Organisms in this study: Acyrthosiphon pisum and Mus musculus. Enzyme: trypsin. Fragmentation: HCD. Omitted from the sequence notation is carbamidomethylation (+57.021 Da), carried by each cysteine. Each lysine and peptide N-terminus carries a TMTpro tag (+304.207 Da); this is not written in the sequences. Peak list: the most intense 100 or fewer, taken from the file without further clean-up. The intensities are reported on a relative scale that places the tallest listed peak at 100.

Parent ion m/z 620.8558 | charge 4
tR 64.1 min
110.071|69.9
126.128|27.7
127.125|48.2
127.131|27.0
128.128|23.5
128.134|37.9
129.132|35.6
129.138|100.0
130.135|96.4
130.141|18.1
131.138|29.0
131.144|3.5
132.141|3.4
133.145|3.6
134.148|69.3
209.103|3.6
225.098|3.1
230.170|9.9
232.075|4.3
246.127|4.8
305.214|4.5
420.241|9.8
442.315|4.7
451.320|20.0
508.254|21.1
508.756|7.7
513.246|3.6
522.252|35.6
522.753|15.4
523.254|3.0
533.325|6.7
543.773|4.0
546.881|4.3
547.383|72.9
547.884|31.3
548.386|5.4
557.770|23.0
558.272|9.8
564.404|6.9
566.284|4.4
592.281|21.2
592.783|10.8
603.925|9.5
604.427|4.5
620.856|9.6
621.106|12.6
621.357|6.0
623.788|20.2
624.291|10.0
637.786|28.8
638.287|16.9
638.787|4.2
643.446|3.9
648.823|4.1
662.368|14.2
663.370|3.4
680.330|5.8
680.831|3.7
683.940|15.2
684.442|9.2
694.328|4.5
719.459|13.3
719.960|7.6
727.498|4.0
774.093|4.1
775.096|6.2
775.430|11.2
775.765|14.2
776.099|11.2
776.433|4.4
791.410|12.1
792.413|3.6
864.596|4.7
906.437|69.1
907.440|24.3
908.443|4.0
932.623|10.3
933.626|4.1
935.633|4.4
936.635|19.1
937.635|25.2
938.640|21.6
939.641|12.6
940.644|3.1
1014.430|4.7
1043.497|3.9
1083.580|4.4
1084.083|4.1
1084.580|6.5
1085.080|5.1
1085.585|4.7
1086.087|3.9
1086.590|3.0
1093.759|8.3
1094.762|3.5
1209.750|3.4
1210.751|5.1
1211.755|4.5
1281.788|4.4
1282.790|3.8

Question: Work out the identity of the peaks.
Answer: 110.071 is imm H, 126.128 is reporter ion, 127.125 is reporter ion, 127.131 is reporter ion, 128.128 is reporter ion, 128.134 is reporter ion, 129.132 is reporter ion, 129.138 is reporter ion, 130.135 is reporter ion, 130.141 is reporter ion, 131.138 is reporter ion, 131.144 is reporter ion, 132.141 is reporter ion, 133.145 is reporter ion, 134.148 is reporter ion, 209.103 is int(HA), 232.075 is int(AC), 305.214 is cleaved tag, 420.241 is b1, 442.315 is y2^2, 451.320 is y1, 513.246 is b6-18^2, 522.252 is b6^2, 522.753 is b6^2 13C, 523.254 is b6^2 13C2, 533.325 is b2, 547.383 is y4^2, 547.884 is y4^2 13C, 548.386 is y4^2 13C2, 557.770 is b7^2, 558.272 is b7^2 13C, 603.925 is y5^2, 604.427 is y5^2 13C, 620.856 is precursor^4, 621.106 is precursor^4 13C, 621.357 is precursor^4 13C2, 637.786 is b8^2, 638.287 is b8^2 13C, 638.787 is b8^2 13C2, 643.446 is int(PIK), 662.368 is b3, 663.370 is b3 13C, 683.940 is y6^2, 684.442 is y6^2 13C, 694.328 is b9^2, 719.459 is y7^2, 719.960 is y7^2 13C, 791.410 is b4, 792.413 is b4 13C, 906.437 is b5, 907.440 is b5 13C, 908.443 is b5 13C2, 1043.497 is b6, 1093.759 is y4, 1094.762 is y4 13C

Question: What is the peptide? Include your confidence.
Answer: DLEEDHACIPIKK (confidence 99%)

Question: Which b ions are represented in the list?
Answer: b1, b2, b3, b4, b5, b6, b7, b8 and b9.